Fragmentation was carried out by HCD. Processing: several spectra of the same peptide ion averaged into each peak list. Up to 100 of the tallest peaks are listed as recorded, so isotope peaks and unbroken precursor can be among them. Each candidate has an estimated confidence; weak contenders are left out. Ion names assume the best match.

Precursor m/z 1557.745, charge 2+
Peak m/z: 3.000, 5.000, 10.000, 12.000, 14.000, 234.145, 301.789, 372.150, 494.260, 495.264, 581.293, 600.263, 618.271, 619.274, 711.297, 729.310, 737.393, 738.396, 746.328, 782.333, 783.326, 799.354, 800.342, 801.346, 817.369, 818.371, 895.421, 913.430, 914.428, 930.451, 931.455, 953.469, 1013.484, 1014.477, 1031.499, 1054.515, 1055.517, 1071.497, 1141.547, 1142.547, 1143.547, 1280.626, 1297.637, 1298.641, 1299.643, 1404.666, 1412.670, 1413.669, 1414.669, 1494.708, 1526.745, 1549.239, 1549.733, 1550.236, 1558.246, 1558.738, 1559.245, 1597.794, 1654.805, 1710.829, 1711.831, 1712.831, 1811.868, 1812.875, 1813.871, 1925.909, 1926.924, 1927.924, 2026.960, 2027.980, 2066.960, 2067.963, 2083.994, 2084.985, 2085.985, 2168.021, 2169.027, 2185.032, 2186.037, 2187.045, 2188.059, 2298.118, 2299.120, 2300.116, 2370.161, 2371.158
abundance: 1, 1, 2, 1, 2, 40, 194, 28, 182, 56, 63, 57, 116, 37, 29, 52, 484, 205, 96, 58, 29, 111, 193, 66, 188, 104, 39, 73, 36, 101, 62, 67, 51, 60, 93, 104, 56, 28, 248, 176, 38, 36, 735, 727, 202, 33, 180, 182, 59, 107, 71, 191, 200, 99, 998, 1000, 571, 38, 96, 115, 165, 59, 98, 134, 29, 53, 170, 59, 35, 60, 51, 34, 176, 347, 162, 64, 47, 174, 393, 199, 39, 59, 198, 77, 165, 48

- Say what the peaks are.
  y2 at 234.145 | y4 at 494.260 | y4 isotope at 495.264 | y5 at 581.293 | b6-18 at 600.263 | b6 at 618.271 | b6 isotope at 619.274 | b7-17 at 729.310 | y6 at 737.393 | y6 isotope at 738.396 | b7 at 746.328 | b8-18 at 799.354 | b8-17 at 800.342 | b8-17 isotope at 801.346 | b8 at 817.369 | b8 isotope at 818.371 | b9-17 at 913.430 | b9-17 isotope at 914.428 | b9 at 930.451 | b9 isotope at 931.455 | y8 at 953.469 | b10-18 at 1013.484 | b10-17 at 1014.477 | b10 at 1031.499 | y9 at 1054.515 | y9 isotope at 1055.517 | b11-17 at 1071.497 | y10 at 1141.547 | y10 isotope at 1142.547 | y10 2nd isotope at 1143.547 | y12 at 1297.637 | y12 isotope at 1298.641 | y12 2nd isotope at 1299.643 | b14 at 1404.666 | y13 at 1412.670 | y13 isotope at 1413.669 | y13 2nd isotope at 1414.669 | precursor-17^2+ at 1549.239 | precursor-17^2+ isotope at 1549.733 | precursor-17^2+ 2nd isotope at 1550.236 | y17 at 1710.829 | y17 isotope at 1711.831 | y17 2nd isotope at 1712.831 | y18 at 1811.868 | y18 isotope at 1812.875 | y18 2nd isotope at 1813.871 | y19 at 1925.909 | y20 at 2026.960 | y20 isotope at 2027.980 | y21-17 at 2066.960 | y21-17 isotope at 2067.963 | y21 at 2083.994 | y21 isotope at 2084.985 | y21 2nd isotope at 2085.985 | y22-17 at 2168.021 | y22-17 isotope at 2169.027 | y22 at 2185.032 | y22 isotope at 2186.037 | y22 2nd isotope at 2187.045 | y22 3rd isotope at 2188.059 | y23 at 2298.118

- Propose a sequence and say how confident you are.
  1) DLSSNTQALTGTNTGGAIDGVSTTDRSPYSK, very strong

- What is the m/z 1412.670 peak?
  That's y13 at m/z 1412.670, in other words the last 13 residues (DGVSTTDRSPYSK), charge 1+.

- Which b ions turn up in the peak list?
  b6, b7, b8, b9, b10 and b14.

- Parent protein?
  Ferrienterobactin receptor (fepA, P05825), residues 398 to 428.